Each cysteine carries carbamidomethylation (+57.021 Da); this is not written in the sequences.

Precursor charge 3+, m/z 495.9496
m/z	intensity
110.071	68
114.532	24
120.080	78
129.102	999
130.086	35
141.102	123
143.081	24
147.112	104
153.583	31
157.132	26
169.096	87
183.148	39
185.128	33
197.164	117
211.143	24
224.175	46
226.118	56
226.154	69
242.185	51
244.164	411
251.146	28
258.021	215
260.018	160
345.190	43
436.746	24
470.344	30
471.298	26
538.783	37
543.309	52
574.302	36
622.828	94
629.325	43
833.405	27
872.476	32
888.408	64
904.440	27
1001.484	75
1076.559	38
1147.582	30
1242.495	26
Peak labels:
147.112,y1 +K
244.164,y2 +P
543.309,y5 +GEI
872.476,y8 +SNK
436.746,y8^2+
1076.559,y10 +GF
538.783,y10^2+
1147.582,y11 +A
574.302,y11^2+
622.828,y12^2+ +P
242.185,b2 +KL
129.102,y1-H2O
130.086,y1-NH3
226.154,y2-H2O
224.175,b2-H2O
226.118,int PAG
120.080,F immonium
Putative IDs: {"KLPAGFSNKGEIPK": "99%"}
PTMs: none | Molecular formula: C68H112N18O19 | Theoretical neutral mass: 1484.8351 Da | Bonds covered: 7 of 13 | Protein match: Plastocyanin-like domain-containing protein (NITMOv2_3660, A0A0K2GHG0) | Location: 1203-1216

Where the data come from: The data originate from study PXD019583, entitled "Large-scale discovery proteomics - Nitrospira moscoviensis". Species of origin: Nitrospira moscoviensis. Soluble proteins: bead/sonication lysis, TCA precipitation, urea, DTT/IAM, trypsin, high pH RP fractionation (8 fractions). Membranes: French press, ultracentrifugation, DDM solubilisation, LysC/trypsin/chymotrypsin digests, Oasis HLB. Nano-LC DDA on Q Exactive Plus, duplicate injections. Peptides were produced with trypsin as the protease.